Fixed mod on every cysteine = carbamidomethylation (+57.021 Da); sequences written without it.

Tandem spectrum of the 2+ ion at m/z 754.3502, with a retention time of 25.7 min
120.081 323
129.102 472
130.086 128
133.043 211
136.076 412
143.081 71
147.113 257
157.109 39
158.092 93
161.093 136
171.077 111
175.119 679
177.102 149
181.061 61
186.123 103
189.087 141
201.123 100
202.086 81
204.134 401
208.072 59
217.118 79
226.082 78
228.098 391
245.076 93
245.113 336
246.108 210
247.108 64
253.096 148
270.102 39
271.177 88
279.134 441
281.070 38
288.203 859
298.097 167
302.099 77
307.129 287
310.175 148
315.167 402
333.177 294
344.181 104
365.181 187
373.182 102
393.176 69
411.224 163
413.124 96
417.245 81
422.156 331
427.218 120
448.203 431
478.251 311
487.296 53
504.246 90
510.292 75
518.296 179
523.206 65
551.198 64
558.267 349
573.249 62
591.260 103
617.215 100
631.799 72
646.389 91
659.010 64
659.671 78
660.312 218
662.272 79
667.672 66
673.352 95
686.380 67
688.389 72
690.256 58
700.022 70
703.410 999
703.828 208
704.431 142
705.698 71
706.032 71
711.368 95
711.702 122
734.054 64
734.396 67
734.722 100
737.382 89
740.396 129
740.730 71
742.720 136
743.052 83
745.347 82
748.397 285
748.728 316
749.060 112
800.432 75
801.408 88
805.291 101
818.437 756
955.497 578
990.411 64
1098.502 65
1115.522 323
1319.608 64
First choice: TSGFCHDGKTEIR (firm, 99%)
Mods: only the fixed ones
Formula: C62H98N20O22S
Calculated monoisotopic mass: 1506.6885 Da
Mass error: -1.8 ppm
Explained intensity: 50%
Bond coverage: 12 of 12
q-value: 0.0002
Source protein: Uncharacterized protein (TDE_1255, Q73NA0)
Position in protein: 44-56
Measured neutral mass: 1506.686 Da
Ion assignments: y1 175.12; y2 288.20; y3 417.25; y4 518.30; y5 646.39; y6 703.41; y7 818.44; y8 955.50; y8²⁺ 478.25; y9 1115.52; y9²⁺ 558.27; y10²⁺ 631.80; y11 1319.61; y11²⁺ 660.31; y12²⁺ 703.83; b2 189.09; b3 246.11; b4 393.18; b7 805.29; b9 990.41; y1-H2O 157.11; y1-NH3 158.09; y2-NH3 271.18; y6-NH3 686.38; y7-H2O 800.43; y7-NH3 801.41; y9-NH3 1098.50; b2-H2O 171.08; b3-H2O 228.10; a2 161.09; a4 365.18; precursor-H2O²⁺ 745.35; int GK 186.12; int CH-CO 270.10; int CH 298.10; int TEI 344.18; int CHD 413.12; imm F 120.08; imm C(cam) 133.04

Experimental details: Origin (species): Treponema denticola ATCC 35405. The sample: strain: ATCC 35405. The proteins were cleaved with trypsin. For these measurements the instrument was Q Exactive.